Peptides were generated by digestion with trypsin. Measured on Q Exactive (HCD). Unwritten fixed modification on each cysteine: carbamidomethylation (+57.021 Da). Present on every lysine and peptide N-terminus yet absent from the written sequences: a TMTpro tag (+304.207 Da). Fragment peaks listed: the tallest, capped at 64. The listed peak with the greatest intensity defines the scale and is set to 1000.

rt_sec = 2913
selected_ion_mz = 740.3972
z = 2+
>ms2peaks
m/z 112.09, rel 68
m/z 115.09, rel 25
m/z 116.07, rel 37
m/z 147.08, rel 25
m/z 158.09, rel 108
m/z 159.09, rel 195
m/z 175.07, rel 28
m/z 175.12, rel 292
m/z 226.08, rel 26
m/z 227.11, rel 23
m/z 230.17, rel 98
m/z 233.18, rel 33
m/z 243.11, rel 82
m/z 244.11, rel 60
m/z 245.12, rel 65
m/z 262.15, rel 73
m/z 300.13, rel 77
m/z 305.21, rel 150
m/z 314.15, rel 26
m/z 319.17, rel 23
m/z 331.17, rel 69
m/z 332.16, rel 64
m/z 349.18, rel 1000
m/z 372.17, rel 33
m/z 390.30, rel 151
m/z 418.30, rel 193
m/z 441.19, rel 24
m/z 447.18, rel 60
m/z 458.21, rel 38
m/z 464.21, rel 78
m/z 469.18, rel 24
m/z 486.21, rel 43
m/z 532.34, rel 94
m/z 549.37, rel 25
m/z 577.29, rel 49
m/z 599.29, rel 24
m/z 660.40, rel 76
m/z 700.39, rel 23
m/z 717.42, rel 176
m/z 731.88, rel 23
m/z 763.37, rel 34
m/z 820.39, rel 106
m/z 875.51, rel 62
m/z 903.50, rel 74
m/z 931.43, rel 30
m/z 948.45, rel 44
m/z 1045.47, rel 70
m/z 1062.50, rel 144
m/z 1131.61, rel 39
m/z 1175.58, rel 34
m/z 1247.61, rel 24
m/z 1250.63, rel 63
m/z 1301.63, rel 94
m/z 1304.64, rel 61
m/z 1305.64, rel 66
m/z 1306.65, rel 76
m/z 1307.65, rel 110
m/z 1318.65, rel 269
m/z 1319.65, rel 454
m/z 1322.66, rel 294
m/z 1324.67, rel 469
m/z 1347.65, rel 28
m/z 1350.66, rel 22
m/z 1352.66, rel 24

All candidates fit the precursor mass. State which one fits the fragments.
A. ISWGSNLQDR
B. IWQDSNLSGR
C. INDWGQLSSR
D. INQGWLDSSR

INQGWLDSSR, option D. Tally of matched b and y ions: 3 for A, 4 for B, 8 for C and 15 for D.

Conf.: confident, 99%
Peak labels: 349.18 y3 | 175.12 y1 | 159.09 Imm-W | 418.30 b1 | 717.42 b4 | 390.30 a1 | 305.21 cleaved tag | 1062.50 y9 | 158.09 y1-NH3 | 820.39 y7 | 532.34 b2 | 243.11 int. NQ | 464.21 y4 | 300.13 int. NQG | 660.40 b3 | 903.50 b5 | 262.15 y2 | 1045.47 y9-NH3 | 331.17 y3-H2O | 112.09 Imm-R-NH3 | 245.12 y2-NH3 | 332.16 y3-NH3 | 875.51 a5 | 447.18 y4-NH3 | 244.11 int. GW | 577.29 y5 | 948.45 y8 | 486.21 int. NQGW | 1131.61 b7 | 763.37 y6 | 372.17 int. QGW | 931.43 y8-NH3 | 175.07 int. SS | 147.08 int. SS-CO | 731.88 prec-NH3^2+ | 700.39 b4-NH3